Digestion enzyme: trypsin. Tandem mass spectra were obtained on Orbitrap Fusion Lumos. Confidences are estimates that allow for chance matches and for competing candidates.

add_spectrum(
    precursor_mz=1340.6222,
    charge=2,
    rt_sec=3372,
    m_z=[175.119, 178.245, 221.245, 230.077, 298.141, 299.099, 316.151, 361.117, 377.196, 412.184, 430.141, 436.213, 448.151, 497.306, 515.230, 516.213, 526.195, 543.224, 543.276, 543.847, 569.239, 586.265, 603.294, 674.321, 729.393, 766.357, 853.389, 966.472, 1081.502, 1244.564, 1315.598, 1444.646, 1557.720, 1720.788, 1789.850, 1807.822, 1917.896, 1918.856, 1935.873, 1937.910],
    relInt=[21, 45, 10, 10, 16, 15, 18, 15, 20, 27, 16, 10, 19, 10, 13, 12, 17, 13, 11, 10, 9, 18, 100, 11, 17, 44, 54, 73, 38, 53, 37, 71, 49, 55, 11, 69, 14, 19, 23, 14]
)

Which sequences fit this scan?
MNDSLLAQSYIEAYDLSYPEAMR
Confidence: confident
Alternative assignments: none in contention

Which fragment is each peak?
603.294  y5
966.472  y8
1444.646  y12
1807.822  y15
1720.788  y14
853.389  y7
1244.564  y10
1557.720  y13
766.357  y6
1081.502  y9
1315.598  y11
1935.873  y16
175.119  y1
377.196  y3
1918.856  y16-NH3
448.151  b4
586.265  y5-NH3
316.151  DSL internal
298.141  PEA internal
430.141  b4-H2O
361.117  b3
543.224  b5-H2O
674.321  b6
230.077  ND internal

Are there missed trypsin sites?
No, none.

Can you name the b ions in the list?
b3, b4 and b6.

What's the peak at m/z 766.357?
At m/z 766.357: y6, corresponding to the last 6 residues (YPEAMR), charge 1+.

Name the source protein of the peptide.
Cell division protein (CUC04_02710, A0A2G9IF68), residues 57 to 79 (not unique: other genes encoding it, 13).